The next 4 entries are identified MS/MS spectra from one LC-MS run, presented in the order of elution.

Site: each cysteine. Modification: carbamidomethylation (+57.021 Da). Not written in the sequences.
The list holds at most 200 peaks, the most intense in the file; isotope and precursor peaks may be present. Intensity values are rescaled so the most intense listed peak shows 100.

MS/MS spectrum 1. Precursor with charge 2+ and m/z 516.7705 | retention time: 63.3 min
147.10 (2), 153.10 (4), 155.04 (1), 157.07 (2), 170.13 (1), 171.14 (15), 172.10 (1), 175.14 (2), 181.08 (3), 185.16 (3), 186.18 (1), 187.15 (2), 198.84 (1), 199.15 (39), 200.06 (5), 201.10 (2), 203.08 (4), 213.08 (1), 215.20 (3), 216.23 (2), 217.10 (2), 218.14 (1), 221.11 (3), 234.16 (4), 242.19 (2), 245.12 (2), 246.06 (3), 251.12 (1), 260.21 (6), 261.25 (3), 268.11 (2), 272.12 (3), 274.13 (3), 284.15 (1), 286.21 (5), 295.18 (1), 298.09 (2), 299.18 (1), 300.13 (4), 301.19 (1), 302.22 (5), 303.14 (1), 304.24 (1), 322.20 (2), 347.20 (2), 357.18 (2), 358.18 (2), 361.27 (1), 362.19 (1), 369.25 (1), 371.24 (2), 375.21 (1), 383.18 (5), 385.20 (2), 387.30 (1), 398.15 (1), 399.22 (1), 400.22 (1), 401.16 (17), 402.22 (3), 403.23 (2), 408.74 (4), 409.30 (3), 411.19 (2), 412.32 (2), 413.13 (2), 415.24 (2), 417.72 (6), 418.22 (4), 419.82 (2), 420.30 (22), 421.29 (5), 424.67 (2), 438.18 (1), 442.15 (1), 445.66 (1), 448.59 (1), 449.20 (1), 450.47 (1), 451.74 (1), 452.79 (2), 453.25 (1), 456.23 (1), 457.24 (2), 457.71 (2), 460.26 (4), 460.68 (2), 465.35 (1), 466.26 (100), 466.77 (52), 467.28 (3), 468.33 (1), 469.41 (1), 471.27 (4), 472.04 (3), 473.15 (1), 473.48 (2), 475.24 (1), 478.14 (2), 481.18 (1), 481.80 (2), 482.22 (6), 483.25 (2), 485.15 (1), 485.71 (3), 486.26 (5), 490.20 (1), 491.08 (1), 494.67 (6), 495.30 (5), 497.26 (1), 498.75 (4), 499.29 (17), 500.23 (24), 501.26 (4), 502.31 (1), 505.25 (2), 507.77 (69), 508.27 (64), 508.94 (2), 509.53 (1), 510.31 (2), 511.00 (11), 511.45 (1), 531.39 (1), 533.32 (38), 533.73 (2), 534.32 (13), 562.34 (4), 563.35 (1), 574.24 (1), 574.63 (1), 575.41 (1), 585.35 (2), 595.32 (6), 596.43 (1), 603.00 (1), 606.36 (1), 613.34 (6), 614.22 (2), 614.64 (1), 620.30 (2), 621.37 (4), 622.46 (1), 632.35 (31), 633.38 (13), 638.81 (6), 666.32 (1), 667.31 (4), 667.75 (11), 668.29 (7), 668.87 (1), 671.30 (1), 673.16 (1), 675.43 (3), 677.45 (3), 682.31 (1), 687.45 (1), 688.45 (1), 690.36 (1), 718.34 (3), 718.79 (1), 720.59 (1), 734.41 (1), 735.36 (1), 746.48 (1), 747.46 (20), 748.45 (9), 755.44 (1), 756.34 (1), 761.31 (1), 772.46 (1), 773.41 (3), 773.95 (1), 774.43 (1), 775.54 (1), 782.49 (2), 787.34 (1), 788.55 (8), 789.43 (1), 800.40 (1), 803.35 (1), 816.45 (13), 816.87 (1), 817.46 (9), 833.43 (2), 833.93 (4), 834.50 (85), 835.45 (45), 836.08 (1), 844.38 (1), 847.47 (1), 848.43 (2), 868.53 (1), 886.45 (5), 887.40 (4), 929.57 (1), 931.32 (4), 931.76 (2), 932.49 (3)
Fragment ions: 147.10 = y(1)+ +K | 260.21 = y(2)+ +L | 420.30 = y(3)+ +C | 533.32 = y(4)+ +L | 632.35 = y(5)+ +V | 747.46 = y(6)+ +D | 834.50 = y(7)+ +S | 466.26 = y(8)++ +P | 199.15 = b(2)+ +TP | 286.21 = b(3)+ +S | 401.16 = b(4)+ +D | 500.23 = b(5)+ +V | 613.34 = b(6)+ +L | 773.41 = b(7)+ +C | 886.45 = b(8)+ +L | 816.45 = y(7)-H2O+ | 181.08 = b(2)-H2O+ | 383.18 = b(4)-H2O+ | 482.22 = b(5)-H2O+ | 595.32 = b(6)-H2O+ | 171.14 = a(2)+ | 507.77 = prec-H2O++ | 421.29 = y(3)+ 13C | 483.25 = b(5)-H2O+ 13C | 501.26 = b(5)+ 13C | 596.43 = b(6)-H2O+ 13C | 614.22 = b(6)+ 13C | 633.38 = y(5)+ 13C | 748.45 = y(6)+ 13C | 835.45 = y(7)+ 13C
Assignment: TPSDVLCLK
Chance of being right: 99%
Molecular formula: C44H77N11O15S
Measured neutral mass: 1031.526 Da

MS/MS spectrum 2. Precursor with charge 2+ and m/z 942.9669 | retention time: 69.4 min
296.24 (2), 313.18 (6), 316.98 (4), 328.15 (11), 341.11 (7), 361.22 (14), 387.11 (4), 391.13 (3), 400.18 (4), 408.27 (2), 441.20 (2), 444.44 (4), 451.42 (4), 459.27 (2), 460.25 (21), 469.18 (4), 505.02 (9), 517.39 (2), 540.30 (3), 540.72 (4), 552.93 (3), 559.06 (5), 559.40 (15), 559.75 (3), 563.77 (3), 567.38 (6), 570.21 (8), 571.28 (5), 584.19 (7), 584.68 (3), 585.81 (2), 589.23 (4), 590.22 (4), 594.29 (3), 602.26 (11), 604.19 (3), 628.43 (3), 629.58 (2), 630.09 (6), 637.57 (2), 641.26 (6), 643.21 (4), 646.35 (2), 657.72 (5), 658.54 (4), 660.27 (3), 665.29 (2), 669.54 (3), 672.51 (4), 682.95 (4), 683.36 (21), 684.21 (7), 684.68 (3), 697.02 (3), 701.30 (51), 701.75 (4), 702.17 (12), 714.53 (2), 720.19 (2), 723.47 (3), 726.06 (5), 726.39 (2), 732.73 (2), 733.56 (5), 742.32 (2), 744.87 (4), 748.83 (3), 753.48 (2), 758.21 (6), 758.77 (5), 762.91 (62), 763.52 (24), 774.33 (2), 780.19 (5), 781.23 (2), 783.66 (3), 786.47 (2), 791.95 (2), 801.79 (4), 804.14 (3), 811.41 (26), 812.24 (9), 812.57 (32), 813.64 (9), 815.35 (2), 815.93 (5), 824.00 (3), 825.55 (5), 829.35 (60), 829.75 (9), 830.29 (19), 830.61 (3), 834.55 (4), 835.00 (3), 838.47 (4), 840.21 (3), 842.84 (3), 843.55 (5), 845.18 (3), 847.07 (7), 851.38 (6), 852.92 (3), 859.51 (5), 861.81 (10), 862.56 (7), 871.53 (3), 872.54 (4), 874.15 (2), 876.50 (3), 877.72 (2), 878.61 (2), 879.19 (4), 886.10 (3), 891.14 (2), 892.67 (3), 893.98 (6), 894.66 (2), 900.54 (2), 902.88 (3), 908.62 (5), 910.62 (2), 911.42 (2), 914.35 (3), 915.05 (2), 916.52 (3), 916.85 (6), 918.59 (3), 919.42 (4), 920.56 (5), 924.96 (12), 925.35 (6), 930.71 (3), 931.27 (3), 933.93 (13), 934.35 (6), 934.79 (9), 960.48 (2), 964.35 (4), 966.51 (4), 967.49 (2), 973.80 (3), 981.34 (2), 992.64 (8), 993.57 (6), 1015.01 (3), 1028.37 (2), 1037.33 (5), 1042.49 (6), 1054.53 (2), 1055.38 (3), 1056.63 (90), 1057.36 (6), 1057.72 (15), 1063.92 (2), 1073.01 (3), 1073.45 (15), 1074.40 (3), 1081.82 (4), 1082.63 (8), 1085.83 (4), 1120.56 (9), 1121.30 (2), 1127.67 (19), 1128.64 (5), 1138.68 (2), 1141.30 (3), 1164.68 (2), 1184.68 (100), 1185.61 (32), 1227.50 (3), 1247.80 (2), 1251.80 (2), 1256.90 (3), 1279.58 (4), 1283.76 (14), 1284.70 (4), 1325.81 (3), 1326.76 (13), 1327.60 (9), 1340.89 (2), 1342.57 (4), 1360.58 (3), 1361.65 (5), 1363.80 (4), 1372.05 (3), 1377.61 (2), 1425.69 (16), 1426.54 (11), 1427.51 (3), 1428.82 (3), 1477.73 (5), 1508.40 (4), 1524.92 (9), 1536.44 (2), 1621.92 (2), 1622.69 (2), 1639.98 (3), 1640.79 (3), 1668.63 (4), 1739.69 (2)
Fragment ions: 460.25 = y(4)+ | 559.40 = y(5)+ +V | 812.57 = y(8)+ +PGV | 1056.63 = y(10)+ +PM(+15.99) | 1127.67 = y(11)+ +A | 1184.68 = y(12)+ +G | 1283.76 = y(13)+ +V | 1524.92 = y(16)+ +PGS | 762.91 = y(16)++ | 602.26 = b(7)+ | 701.30 = b(8)+ +V | 829.35 = b(10)+ +GA | 1073.45 = b(12)+ +PM(+15.99) | 1227.50 = b(14)+ +PG | 1326.76 = b(15)+ +V | 1425.69 = b(16)+ +V | 683.36 = b(8)-H2O+ | 811.41 = b(10)-H2O+ | 361.22 = b(4)+ or y(3)+ | 933.93 = prec-H2O++ | 684.21 = b(8)-H2O+ 13C | 812.24 = b(10)-H2O+ 13C | 813.64 = y(8)+ 13C | 1074.40 = b(12)+ 13C | 1128.64 = y(11)+ 13C | 1185.61 = y(12)+ 13C | 1284.70 = y(13)+ 13C | 1327.60 = b(15)+ 13C | 1426.54 = b(16)+ 13C
Assignment: ASSDPGSVGAPM(+15.99)PGVVVDVK
Chance of being right: 99%
Molecular formula: C80H133N21O29S
Measured neutral mass: 1883.919 Da

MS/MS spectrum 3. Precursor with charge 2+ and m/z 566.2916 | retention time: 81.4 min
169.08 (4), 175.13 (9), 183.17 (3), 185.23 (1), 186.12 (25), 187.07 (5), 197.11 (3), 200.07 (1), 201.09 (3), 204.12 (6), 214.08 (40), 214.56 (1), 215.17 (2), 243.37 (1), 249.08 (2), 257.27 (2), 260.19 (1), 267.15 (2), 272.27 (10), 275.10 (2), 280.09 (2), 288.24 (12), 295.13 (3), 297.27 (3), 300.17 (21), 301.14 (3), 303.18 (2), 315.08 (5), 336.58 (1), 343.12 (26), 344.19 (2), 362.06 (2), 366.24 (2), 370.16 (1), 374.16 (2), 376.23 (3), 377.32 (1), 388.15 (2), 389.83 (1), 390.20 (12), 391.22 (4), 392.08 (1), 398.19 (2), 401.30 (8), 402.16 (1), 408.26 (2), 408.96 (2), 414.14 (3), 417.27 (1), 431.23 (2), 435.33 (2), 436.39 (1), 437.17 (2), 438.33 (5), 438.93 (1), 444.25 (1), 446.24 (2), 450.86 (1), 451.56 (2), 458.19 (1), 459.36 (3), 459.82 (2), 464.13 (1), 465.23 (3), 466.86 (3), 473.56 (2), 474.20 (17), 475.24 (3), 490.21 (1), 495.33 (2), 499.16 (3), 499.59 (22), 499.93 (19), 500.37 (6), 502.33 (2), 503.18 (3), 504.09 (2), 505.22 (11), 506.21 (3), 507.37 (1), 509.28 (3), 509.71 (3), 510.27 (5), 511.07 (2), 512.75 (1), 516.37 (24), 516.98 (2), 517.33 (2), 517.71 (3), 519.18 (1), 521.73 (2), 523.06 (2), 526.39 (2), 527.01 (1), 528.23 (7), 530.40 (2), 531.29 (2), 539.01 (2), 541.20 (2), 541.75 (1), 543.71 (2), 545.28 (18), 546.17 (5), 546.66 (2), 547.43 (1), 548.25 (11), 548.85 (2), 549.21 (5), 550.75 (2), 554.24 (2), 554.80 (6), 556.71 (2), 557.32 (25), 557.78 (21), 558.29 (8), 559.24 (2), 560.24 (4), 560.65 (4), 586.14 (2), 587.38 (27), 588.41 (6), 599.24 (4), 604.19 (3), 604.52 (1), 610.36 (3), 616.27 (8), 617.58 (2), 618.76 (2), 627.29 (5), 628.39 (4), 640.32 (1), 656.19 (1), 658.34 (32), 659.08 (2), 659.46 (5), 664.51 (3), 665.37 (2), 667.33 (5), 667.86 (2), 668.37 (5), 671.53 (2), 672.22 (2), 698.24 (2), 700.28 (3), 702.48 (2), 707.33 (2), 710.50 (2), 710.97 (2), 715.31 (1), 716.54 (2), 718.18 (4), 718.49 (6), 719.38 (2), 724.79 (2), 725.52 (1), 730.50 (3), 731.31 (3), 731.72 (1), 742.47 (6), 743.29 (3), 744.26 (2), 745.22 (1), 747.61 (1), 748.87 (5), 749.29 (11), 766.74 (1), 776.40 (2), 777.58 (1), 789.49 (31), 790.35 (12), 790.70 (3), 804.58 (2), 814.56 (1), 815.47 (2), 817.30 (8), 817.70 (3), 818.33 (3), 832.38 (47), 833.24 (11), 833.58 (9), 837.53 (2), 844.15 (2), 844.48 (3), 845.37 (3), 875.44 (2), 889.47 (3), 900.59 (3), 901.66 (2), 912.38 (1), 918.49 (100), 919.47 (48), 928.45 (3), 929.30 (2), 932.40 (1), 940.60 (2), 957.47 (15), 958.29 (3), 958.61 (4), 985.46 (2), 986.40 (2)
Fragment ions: 175.13 = y(1)+ +R | 288.24 = y(2)+ +L | 401.30 = y(3)+ +L | 516.37 = y(4)+ +D | 587.38 = y(5)+ +A | 658.34 = y(6)+ +A | 789.49 = y(7)+ +M | 918.49 = y(8)+ +E | 214.08 = b(2)+ +NV | 343.12 = b(3)+ +E | 474.20 = b(4)+ +M | 545.28 = b(5)+ +A | 616.27 = b(6)+ +A | 844.48 = b(8)+ +DL | 957.47 = b(9)+ +L | 197.11 = b(2)-NH3+ | 528.23 = b(5)-NH3+ | 599.24 = b(6)-NH3+ | 186.12 = a(2)+ | 446.24 = a(4)+ | 557.32 = prec-H2O++ | 402.16 = y(3)+ 13C | 475.24 = b(4)+ 13C | 546.17 = b(5)+ 13C | 588.41 = y(5)+ 13C | 790.35 = y(7)+ 13C | 919.47 = y(8)+ 13C | 958.29 = b(9)+ 13C
Assignment: NVEMAADLLR
Chance of being right: 99%
Molecular formula: C47H82N14O16S
Measured neutral mass: 1130.569 Da

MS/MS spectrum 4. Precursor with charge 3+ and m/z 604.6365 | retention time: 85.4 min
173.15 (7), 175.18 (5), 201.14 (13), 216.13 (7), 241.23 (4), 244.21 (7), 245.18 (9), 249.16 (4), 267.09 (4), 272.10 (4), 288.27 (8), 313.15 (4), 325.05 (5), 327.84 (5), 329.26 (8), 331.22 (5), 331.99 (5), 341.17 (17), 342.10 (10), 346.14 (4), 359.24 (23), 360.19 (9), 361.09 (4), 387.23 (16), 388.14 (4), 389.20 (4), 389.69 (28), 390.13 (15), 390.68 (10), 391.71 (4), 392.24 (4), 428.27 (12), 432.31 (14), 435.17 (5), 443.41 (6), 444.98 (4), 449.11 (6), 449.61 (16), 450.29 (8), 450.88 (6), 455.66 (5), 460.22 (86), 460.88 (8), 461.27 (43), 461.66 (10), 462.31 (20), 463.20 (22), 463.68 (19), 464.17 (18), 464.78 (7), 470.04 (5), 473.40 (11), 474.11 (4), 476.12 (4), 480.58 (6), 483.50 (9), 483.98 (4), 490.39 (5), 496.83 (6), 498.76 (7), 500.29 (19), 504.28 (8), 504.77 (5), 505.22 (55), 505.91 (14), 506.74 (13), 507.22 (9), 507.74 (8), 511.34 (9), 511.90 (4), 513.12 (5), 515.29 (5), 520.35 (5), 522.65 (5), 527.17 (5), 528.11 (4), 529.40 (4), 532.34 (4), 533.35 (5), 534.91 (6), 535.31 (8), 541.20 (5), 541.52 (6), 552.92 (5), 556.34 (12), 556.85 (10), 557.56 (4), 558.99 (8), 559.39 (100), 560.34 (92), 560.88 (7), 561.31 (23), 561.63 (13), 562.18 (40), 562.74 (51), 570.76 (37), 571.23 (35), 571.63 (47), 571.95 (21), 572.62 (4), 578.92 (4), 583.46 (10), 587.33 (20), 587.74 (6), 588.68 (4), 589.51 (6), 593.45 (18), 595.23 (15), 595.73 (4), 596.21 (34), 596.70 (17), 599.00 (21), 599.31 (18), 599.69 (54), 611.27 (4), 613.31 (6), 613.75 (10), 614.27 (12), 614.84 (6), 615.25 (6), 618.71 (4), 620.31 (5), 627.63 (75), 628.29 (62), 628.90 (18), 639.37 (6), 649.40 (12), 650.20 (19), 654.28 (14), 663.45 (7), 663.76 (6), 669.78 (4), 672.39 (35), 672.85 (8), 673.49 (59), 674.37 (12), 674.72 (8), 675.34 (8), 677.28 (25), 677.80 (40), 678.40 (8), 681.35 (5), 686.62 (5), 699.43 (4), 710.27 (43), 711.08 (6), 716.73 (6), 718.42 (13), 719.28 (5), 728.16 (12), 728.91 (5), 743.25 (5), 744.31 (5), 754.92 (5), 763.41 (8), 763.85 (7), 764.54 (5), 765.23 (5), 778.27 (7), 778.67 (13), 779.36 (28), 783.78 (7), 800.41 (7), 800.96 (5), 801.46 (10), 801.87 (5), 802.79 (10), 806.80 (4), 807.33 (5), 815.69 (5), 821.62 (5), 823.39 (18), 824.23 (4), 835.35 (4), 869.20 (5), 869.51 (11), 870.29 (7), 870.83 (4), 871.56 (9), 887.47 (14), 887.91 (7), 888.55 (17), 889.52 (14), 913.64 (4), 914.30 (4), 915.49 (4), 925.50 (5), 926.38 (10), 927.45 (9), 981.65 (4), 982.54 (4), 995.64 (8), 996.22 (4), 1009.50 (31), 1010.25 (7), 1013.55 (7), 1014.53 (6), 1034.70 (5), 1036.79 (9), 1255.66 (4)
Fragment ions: 175.18 = y(1)+ +R | 288.27 = y(2)+ +I | 359.24 = y(3)+ +A | 460.22 = y(4)+ +T | 559.39 = y(5)+ +V | 672.39 = y(6)+ +L | 800.41 = y(7)+ +Q | 887.47 = y(8)+ +S | 649.40 = b(5)+ | 778.27 = b(6)+ +E | 389.69 = b(6)++ | 925.50 = b(7)+ +F | 463.20 = b(7)++ | 570.76 = b(9)++ +SQ | 627.63 = b(10)++ +L | 341.17 = y(3)-H2O+ | 718.42 = b(12)-H2O++
Assignment: (-17.03)-QEDRHEFSQLVTAIR
Chance of being right: 99%
Molecular formula: C78H122N24O26
Measured neutral mass: 1810.888 Da

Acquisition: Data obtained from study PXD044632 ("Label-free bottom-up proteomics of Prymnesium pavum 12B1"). Sample species: Prymnesium parvum. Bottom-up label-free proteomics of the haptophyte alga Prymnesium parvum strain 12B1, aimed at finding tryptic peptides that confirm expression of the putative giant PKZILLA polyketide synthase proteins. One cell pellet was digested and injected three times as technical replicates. The sample: strain: 12B1; material: lyophilized cell pellet; extract: tryptic peptides (urea/SDS lysate). The peptides come from proteins digested with trypsin. Run on Orbitrap Fusion, fragmented with CID. Expect fragment mass errors of up to 0.5 m/z.